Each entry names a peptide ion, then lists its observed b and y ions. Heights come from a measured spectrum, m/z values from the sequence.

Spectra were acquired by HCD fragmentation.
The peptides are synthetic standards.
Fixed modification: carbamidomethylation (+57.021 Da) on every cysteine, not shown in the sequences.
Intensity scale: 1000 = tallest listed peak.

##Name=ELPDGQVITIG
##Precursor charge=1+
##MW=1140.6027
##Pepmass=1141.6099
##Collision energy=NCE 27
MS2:
243.1339	30 (b2);
455.2137	20 (b4);
640.2937	300 (b6);
739.3621	1000 (b7);
852.4462	790 (b8);
899.4833	540 (y9);
953.4938	510 (b9);
1066.5779	410 (b10)